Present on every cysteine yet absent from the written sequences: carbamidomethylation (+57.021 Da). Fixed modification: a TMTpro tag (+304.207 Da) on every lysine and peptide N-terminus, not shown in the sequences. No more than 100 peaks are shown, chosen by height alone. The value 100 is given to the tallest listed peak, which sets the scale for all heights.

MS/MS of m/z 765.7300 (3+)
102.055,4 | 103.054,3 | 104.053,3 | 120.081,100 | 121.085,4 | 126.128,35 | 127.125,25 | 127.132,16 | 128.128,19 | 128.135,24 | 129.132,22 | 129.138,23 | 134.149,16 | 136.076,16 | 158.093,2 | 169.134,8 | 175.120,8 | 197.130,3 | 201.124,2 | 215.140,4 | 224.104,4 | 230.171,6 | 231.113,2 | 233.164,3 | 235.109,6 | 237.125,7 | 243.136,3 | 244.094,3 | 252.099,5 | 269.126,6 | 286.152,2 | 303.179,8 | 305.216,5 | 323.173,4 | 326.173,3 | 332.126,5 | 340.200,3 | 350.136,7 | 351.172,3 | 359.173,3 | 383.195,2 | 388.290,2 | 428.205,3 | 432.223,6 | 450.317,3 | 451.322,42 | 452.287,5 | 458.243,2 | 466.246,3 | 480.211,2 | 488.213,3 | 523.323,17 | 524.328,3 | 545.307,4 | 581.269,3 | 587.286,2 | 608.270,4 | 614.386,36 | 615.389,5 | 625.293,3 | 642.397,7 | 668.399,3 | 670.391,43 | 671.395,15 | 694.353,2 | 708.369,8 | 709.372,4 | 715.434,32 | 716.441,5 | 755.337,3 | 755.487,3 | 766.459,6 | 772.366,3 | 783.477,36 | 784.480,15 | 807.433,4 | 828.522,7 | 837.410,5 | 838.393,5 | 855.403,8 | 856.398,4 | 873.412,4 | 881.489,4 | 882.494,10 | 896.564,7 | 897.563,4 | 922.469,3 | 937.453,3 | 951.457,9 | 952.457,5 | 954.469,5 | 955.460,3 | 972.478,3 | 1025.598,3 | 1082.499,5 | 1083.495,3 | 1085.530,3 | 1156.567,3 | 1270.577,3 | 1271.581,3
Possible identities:
1) FAFLLESTMNEYIEQR - 0.99
PTMs: only the fixed ones | Explained intensity: 64% | Bonds covered: 14 of 15 | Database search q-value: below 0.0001
Peak annotations: 102.055 (immonium E) | 104.053 (immonium M) | 120.081 (immonium F) | 121.085 (immonium F isotope) | 126.128 (reporter) | 127.125 (reporter) | 127.132 (reporter) | 128.128 (reporter) | 128.135 (reporter) | 129.132 (reporter) | 129.138 (reporter) | 134.149 (reporter) | 136.076 (immonium Y) | 158.093 (y1-NH3) | 175.120 (y1) | 215.140 (internal LE-CO) | 243.136 (internal LE) | 244.094 (internal NE) | 286.152 (y2-NH3) | 303.179 (y2) | 305.216 (tag ion) | 432.223 (y3) | 452.287 (b1) | 523.323 (b2) | 524.328 (b2 isotope) | 545.307 (y4) | 642.397 (a3) | 670.391 (b3) | 671.395 (b3 isotope) | 708.369 (y5) | 709.372 (y5 isotope) | 755.487 (a4) | 783.477 (b4) | 784.480 (b4 isotope) | 837.410 (y6) | 896.564 (b5) | 897.563 (b5 isotope) | 951.457 (y7) | 952.457 (y7 isotope) | 1025.598 (b6) | 1082.499 (y8) | 1083.495 (y8 isotope) | 1270.577 (y10) | 1271.581 (y10 isotope)

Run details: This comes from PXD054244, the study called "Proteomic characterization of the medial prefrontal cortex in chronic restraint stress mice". The biological material was derived from Mus musculus. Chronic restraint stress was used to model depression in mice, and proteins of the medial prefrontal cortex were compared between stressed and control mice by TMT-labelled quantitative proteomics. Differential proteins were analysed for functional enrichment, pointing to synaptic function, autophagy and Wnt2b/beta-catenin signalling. Sample conditions: material: medial prefrontal cortex. Proteolytic enzyme: trypsin. MS/MS acquired on Orbitrap Fusion Lumos.